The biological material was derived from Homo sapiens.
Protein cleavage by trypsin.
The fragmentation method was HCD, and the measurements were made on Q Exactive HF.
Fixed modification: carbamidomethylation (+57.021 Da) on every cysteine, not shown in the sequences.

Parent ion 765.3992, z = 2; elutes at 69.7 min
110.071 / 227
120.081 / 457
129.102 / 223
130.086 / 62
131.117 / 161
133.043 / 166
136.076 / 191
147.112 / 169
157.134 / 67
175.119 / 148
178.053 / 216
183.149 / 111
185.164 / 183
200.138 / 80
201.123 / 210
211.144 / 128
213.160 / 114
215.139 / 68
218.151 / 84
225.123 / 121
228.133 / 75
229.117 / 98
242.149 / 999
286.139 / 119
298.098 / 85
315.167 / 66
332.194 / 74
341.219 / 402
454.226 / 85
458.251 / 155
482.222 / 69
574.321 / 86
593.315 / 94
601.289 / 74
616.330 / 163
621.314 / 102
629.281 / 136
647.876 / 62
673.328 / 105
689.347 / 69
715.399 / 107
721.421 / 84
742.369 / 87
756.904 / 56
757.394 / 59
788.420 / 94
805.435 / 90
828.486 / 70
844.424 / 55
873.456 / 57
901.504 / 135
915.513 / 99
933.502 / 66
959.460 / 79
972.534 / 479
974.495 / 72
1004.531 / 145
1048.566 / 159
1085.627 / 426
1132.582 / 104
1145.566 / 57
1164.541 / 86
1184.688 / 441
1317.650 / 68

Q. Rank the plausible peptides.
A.
1. ALCHFIVDELNAK [fairly high]

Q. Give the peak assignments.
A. {"147.11": "y1", "218.15": "y2", "332.19": "y3", "574.32": "y5", "689.35": "y6", "788.42": "y7", "901.50": "y8", "1048.57": "y9", "593.32": "y10(2+)", "673.33": "y11(2+)", "482.22": "b4", "629.28": "b5", "742.37": "b6", "129.10": "y1-H2O", "130.09": "y1-NH3", "200.14": "y2-H2O", "201.12": "y2-NH3", "315.17": "y3-NH3", "157.13": "a2", "454.23": "a4", "601.29": "a5", "110.07": "immonium H", "120.08": "immonium F", "133.04": "immonium C(cam)"}